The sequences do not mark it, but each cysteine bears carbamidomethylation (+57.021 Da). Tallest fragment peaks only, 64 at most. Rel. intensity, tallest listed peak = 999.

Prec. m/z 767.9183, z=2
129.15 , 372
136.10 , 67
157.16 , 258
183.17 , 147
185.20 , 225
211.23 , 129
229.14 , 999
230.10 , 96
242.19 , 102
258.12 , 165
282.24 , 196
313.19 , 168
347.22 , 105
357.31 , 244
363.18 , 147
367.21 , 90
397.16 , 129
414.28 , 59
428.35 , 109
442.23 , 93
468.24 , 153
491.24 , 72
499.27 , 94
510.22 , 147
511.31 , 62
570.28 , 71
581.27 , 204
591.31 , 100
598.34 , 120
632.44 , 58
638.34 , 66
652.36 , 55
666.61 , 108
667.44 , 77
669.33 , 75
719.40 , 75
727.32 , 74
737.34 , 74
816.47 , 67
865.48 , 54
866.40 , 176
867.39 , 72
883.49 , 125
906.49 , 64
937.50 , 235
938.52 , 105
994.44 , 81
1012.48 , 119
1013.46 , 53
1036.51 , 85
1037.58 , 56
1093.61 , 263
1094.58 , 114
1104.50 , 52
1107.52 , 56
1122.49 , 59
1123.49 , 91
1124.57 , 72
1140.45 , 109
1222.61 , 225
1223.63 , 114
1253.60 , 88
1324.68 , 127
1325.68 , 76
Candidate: ALQEGVAFQYAKPL (confident)
PTMs: none
Molecular formula: C72H111N17O20
Theoretical neutral mass: 1533.8191 Da
Error: +1.9 ppm
Explained intensity: 57%
Backbone bonds with an ion: 11 of 13
Observed mass: 1533.822 Da
Peaks accounted for: 136.10 (imm(Y)), 157.16 (a2), 185.20 (b2), 211.23 (y2-H2O), 229.14 (y2), 313.19 (b3), 357.31 (y3), 414.28 (a4), 428.35 (y4), 442.23 (b4), 499.27 (b5), 570.28 (a6), 581.27 (b6-NH3), 591.31 (y5), 598.34 (b6), 652.36 (b7-NH3), 669.33 (b7), 719.40 (y6), 816.47 (b8), 866.40 (y7), 867.39 (y7 13C), 937.50 (y8), 938.52 (y8 13C), 1036.51 (y9), 1037.58 (y9 13C), 1093.61 (y10), 1094.58 (y10 13C), 1107.52 (b10), 1222.61 (y11), 1223.63 (y11 13C)

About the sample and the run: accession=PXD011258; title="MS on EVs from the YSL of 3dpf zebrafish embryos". This sample is of Danio rerio origin. Embryos dissociated with collagenase I; exosomes isolated from supernatant by ultracentrifugation; GFP-trap enrichment; nanoLC C18 100 min gradient on Orbitrap Fusion, HCD with ion trap MS2. Conditions of this sample: material: extracellular vesicles. The proteins underwent trypsin digestion. Instrument: LTQ Orbitrap; fragmentation: HCD. Fragment masses are of low resolution, good to about 0.5 m/z.